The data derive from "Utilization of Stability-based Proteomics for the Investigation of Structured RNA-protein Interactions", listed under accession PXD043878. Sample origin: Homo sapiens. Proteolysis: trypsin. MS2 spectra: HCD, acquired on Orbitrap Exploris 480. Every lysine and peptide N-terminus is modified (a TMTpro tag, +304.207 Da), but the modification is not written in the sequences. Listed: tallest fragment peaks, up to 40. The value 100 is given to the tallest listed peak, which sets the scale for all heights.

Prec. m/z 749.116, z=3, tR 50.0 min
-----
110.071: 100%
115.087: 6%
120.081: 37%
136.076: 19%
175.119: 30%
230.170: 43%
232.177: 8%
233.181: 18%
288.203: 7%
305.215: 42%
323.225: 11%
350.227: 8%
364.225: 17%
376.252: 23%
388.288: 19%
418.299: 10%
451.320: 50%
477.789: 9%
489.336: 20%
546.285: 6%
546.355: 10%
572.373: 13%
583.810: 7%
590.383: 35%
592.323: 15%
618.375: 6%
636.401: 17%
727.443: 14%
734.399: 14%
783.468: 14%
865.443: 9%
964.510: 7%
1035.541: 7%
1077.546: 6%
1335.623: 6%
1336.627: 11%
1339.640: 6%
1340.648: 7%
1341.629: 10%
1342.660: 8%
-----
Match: GTAAEMVAVKLDK
How sure: 90%
Also possible: none close
PTMs: only the fixed ones
Chemical formula: C81[13C]21H176N18[15N]6O28S
Share of listed intensity explained: 18%
Bonds covered: 5 of 12
Source protein: Sec1 family domain-containing protein 1 (SCFD1, Q8WVM8)
Species: Homo sapiens
Precursor neutral mass: 2244.326 Da
Residues the ladder does not order: G1-E5, V9-D12
Assignments: {"y1": 451.320, "whole tag": 305.215, "b5": 734.399, "b6": 865.443, "b8": 1035.541, "b7": 964.510}